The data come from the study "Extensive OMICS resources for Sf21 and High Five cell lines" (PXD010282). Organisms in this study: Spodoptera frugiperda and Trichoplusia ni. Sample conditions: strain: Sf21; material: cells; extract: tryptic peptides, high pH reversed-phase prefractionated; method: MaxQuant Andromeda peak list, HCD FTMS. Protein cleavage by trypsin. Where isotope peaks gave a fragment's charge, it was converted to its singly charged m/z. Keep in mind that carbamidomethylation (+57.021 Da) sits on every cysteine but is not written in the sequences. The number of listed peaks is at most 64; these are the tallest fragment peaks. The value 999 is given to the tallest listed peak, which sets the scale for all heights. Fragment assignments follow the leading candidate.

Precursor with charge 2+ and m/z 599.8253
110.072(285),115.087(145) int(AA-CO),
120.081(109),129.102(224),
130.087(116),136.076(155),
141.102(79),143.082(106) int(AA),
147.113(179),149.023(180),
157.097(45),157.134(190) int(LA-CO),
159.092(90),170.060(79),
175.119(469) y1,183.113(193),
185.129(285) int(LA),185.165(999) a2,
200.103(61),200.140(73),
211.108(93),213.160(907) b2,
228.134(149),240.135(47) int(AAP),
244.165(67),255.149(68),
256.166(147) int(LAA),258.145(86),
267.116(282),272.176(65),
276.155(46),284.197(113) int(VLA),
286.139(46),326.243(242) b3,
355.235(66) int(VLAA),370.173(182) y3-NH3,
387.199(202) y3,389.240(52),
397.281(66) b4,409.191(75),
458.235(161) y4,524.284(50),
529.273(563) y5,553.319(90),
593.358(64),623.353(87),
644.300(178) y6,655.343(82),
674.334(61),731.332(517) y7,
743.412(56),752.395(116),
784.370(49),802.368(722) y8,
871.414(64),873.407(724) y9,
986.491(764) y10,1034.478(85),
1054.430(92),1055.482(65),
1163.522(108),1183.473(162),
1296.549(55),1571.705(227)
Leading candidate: LVLAASDAAPDR (very strong, 99%)
Calculated mass: 1197.6354 Da | Bonds covered: 9 of 11 | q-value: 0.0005 | Residues whose order the peaks leave open: L1-V2, P10-D11